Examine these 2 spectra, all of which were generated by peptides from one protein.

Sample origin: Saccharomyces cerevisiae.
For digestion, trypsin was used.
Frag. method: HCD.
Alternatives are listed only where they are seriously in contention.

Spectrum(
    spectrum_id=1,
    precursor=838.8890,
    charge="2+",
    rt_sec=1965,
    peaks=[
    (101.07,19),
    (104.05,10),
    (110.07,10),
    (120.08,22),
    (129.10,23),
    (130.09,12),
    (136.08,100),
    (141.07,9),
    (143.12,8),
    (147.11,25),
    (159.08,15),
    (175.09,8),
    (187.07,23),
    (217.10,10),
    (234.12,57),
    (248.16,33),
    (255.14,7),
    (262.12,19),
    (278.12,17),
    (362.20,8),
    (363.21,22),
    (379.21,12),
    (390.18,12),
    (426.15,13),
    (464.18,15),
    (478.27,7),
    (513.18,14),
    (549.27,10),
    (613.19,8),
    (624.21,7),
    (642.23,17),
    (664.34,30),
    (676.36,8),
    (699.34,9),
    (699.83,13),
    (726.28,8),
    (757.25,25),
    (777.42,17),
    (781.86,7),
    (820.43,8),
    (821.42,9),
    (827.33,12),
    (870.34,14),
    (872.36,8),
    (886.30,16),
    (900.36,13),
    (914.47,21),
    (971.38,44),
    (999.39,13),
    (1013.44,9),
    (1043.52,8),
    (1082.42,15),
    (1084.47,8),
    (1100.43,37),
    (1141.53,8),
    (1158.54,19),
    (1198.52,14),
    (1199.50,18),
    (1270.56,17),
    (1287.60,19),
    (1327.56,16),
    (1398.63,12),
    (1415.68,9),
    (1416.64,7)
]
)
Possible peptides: {"NFQEDEHIGEVMTK": "very high, 99%"}
Identified fragments:
- 147.11: y1+
- 248.16: y2+
- 379.21: y3+
- 478.27: y4+
- 664.34: y6+
- 777.42: y7+
- 914.47: y8+
- 1043.52: y9+
- 1158.54: y10+
- 1287.60: y11+
- 781.86: y13++
- 262.12: b2+
- 390.18: b3+
- 900.36: b7+
- 1013.44: b8+
- 1199.50: b10+
- 129.10: y1-H2O+
- 130.09: y1-NH3+
- 1141.53: y10-NH3+
- 1270.56: y11-NH3+
- 1398.63: y12-NH3+
- 699.83: y12-NH3++
- 234.12: a2+
- 872.36: a7+
- 159.08: int GE-CO
- 187.07: int GE
- 101.07: Q immonium
- 104.05: M immonium
- 110.07: H immonium
- 120.08: F immonium

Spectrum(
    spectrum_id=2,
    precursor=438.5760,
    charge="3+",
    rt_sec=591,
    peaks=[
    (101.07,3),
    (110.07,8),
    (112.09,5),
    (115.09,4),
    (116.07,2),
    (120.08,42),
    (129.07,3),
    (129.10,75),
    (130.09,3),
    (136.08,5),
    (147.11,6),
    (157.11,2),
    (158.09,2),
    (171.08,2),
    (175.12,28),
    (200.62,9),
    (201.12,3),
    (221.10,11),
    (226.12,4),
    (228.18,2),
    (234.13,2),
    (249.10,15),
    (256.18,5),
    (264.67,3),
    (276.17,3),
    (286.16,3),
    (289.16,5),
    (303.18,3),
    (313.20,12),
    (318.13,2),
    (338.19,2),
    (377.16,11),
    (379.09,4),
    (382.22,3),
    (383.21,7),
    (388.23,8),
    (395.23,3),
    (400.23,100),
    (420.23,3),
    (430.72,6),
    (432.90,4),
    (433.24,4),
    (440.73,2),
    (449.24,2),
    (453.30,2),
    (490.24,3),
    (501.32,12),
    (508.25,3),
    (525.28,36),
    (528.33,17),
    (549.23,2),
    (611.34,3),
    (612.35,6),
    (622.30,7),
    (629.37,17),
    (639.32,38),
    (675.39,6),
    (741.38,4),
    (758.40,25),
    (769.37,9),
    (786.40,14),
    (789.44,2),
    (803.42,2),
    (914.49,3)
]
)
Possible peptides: {"RVGPDNFKPQR": "very high, 99%"}
Identified fragments:
- 175.12: y1+
- 303.18: y2+
- 400.23: y3+
- 200.62: y3++
- 528.33: y4+
- 264.67: y4++
- 675.39: y5+
- 789.44: y6+
- 395.23: y6++
- 256.18: b2+
- 313.20: b3+
- 525.28: b5+
- 639.32: b6+
- 786.40: b7+
- 914.49: b8+
- 157.11: y1-H2O+
- 158.09: y1-NH3+
- 286.16: y2-NH3+
- 382.22: y3-H2O+
- 383.21: y3-NH3+
- 508.25: b5-NH3+
- 622.30: b6-NH3+
- 769.37: b7-NH3+
- 449.24: b8-NH3++
- 228.18: a2+
- 758.40: a7+
- 432.90: prec-NH3+++
- 226.12: int PQ
- 276.17: int FK
- 101.07: Q immonium
- 112.09: R-NH3 immonium
- 120.08: F immonium
- 433.24: prec-NH3+++ isotope

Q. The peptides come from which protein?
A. Ribosome assembly protein RSM22, mitochondrial (RSM22, P36056).

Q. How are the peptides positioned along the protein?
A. RVGPDNFKPQR (153-163), NFQEDEHIGEVMTK (238-251).

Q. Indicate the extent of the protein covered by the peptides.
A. covered=25; length=628 residues; coverage=4%